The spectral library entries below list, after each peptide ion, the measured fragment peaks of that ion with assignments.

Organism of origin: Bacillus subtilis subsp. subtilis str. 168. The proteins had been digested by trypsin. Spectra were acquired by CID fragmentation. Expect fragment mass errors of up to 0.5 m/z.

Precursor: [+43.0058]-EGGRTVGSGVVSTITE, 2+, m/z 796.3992
'249.12','84' "y2"
'284.07','51'
'301.22','69'
'362.23','99' "y3"
'385.31','54'
'463.25','73' "y4"
'521.81','158' "b11(2+)"
'532.32','107' "y5-18"
'550.41','350' "y5"
'565.38','64' "b12(2+)"
'586.34','89'
'588.93','90'
'597.89','88'
'606.88','132'
'615.39','117' "a6"
'619.39','58'
'643.45','413' "b6"
'647.46','52'
'649.25','257' "y6"
'653.47','52' "y13(2+)"
'654.57','138'
'659.47','54'
'663.31','537'
'672.35','183' "a7 or b14(2+)"
'676.36','60'
'678.76','87'
'681.79','82'
'693.81','55'
'700.57','89' "b7"
'701.47','103'
'704.93','111'
'708.85','73'
'710.43','399' "y15(2+)"
'714.00','93'
'716.05','81'
'718.63','87'
'722.05','112'
'722.93','312' "b15(2+)"
'736.81','56'
'744.27','140'
'760.81','51'
'764.39','87'
'766.02','93'
'769.63','155'
'774.89','417'
'778.54','595'
'779.42','96'
'781.63','60'
'784.70','96'
'787.36','240'
'788.32','66'
'892.54','74' "y9"
'898.23','95'
'943.54','323' "b10"
'949.52','289' "y10"
'950.48','98' "y10 13C"
'955.87','64'
'1042.68','1000' "b11"
'1092.65','77'
'1120.40','107'
'1129.62','93' "b12"
'1212.91','71'
'1230.75','116' "b13"
'1343.74','453' "b14"
Confidence: 85%

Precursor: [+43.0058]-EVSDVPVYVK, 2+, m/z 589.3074
'272.11','31' "b2"
'400.30','26'
'405.16','50'
'425.12','25'
'426.28','33'
'456.14','34' "b4-18"
'474.17','33' "b4"
'476.37','28'
'482.25','28'
'484.69','54'
'490.84','43'
'494.18','39'
'503.23','50'
'509.82','32'
'536.38','42'
'540.78','27'
'546.42','40'
'552.47','24'
'553.64','52'
'554.41','52'
'558.24','34'
'559.21','28'
'562.85','71'
'564.85','29'
'567.25','125'
'567.99','42'
'569.08','56'
'571.30','1000'
'572.39','62'
'573.27','94' "b5"
'574.28','58'
'575.50','66'
'577.33','26'
'578.09','53'
'579.09','25'
'580.08','357' "precursor-18(2+)"
'580.87','75'
'605.36','161' "y5"
'652.58','35'
'660.62','32'
'662.32','52'
'671.11','32'
'694.12','23'
'698.42','54'
'699.33','24'
'703.10','29'
'704.40','106' "y6"
'705.20','23'
'728.47','27'
'741.66','57'
'742.79','43'
'744.58','25'
'751.11','34'
'766.70','28'
'767.68','69'
'772.95','39'
'773.71','70'
'775.74','53'
'776.48','34'
'809.40','45'
'819.40','74' "y7"
'906.62','86' "y8"
'1005.65','77' "y9"
'1031.73','27'
Confidence: 85%